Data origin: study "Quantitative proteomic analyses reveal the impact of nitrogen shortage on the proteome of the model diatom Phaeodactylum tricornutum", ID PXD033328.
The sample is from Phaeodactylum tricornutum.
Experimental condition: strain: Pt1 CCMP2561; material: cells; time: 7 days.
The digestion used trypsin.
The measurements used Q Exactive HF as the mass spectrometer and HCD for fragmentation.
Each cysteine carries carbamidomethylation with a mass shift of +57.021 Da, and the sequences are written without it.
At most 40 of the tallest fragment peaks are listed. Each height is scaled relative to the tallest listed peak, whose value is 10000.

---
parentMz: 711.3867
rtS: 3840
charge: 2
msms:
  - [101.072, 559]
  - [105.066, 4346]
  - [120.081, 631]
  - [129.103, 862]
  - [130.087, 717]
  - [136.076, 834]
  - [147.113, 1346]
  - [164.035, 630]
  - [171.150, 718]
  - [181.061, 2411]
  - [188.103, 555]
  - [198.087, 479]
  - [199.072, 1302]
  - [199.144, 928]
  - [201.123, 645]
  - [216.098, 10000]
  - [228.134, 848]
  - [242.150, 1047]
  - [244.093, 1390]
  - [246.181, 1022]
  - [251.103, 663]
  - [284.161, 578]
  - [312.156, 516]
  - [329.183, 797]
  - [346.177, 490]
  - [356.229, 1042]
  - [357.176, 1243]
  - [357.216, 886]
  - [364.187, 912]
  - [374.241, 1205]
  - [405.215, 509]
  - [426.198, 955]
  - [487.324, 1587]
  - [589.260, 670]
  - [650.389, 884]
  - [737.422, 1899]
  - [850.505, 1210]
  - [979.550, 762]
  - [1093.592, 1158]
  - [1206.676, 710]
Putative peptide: SQINELSYLQVK [99%]
Modified residues: none
Error: +1.9 ppm
Explained intensity: 78%
Cleavages seen: 10 of 11
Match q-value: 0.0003
Neutral mass: 1420.759 Da
Matched peaks: 147.113 [y1], 246.181 [y2], 374.241 [y3], 487.324 [y4], 650.389 [y5], 737.422 [y6], 850.505 [y7], 979.550 [y8], 1093.592 [y9], 1206.676 [y10], 216.098 [b2], 329.183 [b3], 129.103 [y1-H2O], 130.087 [y1-NH3], 356.229 [y3-H2O], 357.216 [y3-NH3], 198.087 [b2-H2O], 199.072 [b2-NH3], 312.156 [b3-NH3], 426.198 [b4-NH3], 188.103 [a2], 201.123 [int LS], 228.134 [int IN], 242.150 [int QI], 244.093 [int NE], 251.103 [int SY], 346.177 [int LSY-H2O], 357.176 [int INE], 364.187 [int LSY], 405.215 [int YLQ], 101.072 [imm. Q], 136.076 [imm. Y]